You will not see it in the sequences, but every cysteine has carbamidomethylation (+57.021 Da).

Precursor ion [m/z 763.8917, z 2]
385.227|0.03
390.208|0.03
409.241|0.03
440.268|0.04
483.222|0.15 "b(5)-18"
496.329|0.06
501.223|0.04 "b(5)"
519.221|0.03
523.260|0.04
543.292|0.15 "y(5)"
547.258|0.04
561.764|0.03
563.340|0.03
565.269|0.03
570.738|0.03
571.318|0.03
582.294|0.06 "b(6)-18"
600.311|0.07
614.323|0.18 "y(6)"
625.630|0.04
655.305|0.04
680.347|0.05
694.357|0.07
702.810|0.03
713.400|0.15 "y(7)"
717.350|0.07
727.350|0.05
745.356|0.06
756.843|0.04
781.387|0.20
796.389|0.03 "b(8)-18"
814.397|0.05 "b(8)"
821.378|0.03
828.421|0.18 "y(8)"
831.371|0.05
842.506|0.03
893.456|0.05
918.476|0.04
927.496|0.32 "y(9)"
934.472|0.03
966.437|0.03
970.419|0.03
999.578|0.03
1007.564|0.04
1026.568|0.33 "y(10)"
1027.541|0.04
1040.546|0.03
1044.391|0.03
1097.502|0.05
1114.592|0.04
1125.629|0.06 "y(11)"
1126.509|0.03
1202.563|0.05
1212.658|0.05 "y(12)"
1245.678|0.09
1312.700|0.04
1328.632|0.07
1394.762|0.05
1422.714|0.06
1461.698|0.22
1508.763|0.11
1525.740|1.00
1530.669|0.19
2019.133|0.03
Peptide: EGQSVVVDVAPGVDR 99%
PTMs: none | Formula: C64H107N19O24 | Precursor mass error: -3.1 ppm | Bonds covered: 8 of 14 | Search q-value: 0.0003 | Order taken from the database: E1-Q3, P11-R15

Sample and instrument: The material is from Phytophthora nicotianae. Sample conditions: material: zoospore flagella membrane fraction; time: zoospore stage; medium: V8 liquid medium, then 2% water agar for 7 days, zoospores released in water; extract: membrane-enriched (Mem-PER), SDS-PAGE gel band in-gel tryptic digest. For digestion, trypsin was used. Run on timsTOF Pro.